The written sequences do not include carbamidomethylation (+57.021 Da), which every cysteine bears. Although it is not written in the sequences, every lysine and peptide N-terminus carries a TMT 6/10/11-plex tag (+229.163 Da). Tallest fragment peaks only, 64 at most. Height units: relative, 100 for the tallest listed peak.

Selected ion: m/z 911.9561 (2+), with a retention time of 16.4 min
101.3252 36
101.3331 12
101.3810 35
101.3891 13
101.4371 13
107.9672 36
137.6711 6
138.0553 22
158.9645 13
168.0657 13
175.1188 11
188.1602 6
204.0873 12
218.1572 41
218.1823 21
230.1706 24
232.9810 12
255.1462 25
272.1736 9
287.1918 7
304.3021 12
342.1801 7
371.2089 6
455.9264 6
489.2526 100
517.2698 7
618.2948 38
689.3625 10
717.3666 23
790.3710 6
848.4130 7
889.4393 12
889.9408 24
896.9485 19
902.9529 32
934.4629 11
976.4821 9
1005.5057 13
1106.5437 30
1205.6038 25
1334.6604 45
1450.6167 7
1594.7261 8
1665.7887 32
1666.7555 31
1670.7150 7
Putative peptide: GSDEVTASSAATGTSPR
P(correct): 99%
PTMs: only the fixed ones
Molecular formula: C70[13C]4H124N21[15N]O31
Calculated monoisotopic mass: 1821.8907 Da
Intensity explained: 49%
Backbone bonds with an ion: 12 of 16
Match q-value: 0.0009
Protein's organism: Rattus norvegicus
Ions assigned: y1 +R 175.1188, y2 +P 272.1736, y5 +GTS 517.2698, y7 +AT 689.3625, y10 +SSA 934.4629, y11 +A 1005.5057, y12 +T 1106.5437, y14 +EV 1334.6604, b1 +G 287.1918, b3 +SD 489.2526, b4 +E 618.2948, b5 +V 717.3666, b7 +TA 889.4393, b8 +S 976.4821, b11 +SAA 1205.6038, y2-17 255.1462, y3-17 342.1801, precursor-18^2 902.9529, whole tag 230.1706

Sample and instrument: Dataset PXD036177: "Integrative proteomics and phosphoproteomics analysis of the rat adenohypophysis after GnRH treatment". The material is from Rattus norvegicus. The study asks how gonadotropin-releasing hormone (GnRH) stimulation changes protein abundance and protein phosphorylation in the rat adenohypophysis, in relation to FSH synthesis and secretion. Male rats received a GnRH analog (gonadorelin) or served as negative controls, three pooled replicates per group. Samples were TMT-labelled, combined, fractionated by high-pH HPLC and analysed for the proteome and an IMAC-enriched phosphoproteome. Recorded for this sample: material: adenohypophysis; multiplexed conditions: negative control and GnRH (gonadorelin) treated. Proteins were proteolysed with trypsin. Acquired on Q Exactive HF with HCD.